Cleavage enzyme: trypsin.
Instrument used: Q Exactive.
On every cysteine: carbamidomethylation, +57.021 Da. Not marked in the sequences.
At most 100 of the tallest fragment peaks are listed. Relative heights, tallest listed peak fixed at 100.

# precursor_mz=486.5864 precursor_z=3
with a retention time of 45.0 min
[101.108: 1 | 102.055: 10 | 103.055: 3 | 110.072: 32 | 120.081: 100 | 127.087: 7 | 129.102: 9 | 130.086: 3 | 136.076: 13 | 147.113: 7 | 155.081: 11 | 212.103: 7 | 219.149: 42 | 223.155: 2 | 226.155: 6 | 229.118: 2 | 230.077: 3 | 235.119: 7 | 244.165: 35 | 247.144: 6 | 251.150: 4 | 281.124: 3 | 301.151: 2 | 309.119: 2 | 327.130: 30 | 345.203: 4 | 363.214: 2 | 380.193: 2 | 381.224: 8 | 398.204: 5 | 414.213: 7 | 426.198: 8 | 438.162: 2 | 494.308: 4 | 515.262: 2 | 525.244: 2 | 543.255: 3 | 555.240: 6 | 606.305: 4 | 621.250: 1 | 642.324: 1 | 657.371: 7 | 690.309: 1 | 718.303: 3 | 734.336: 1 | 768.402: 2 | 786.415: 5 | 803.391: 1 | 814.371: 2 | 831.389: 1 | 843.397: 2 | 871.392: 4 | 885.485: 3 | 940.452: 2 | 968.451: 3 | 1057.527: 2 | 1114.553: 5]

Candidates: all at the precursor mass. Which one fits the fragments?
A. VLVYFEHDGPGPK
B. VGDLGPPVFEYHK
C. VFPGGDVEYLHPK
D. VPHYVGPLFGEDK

C, i.e. VFPGGDVEYLHPK. How many b and y ions does each candidate match? 2 for A, 1 for B, 11 for C and 1 for D.

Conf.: 99%
Assignments:
* 101.108 = K immonium
* 102.055 = E immonium
* 110.072 = H immonium
* 120.081 = F immonium
* 127.087 = PG-CO internal
* 129.102 = y1-H2O
* 130.086 = y1-NH3
* 136.076 = Y immonium
* 147.113 = y1
* 155.081 = PG internal
* 212.103 = PGG internal
* 219.149 = a2
* 223.155 = LH-CO internal
* 226.155 = y2-H2O
* 229.118 = VE internal
* 230.077 = GGD internal
* 235.119 = HP internal
* 244.165 = y2
* 247.144 = b2
* 251.150 = LH internal
* 327.130 = PGGD internal
* 363.214 = y3-H2O
* 381.224 = y3
* 414.213 = YLH internal
* 426.198 = PGGDV internal
* 494.308 = y4
* 543.255 = EYLH internal
* 555.240 = PGGDVE internal
* 606.305 = y11(2+)
* 657.371 = y5
* 768.402 = y6-H2O
* 786.415 = y6
* 885.485 = y7
* 1057.527 = y9
* 1114.553 = y10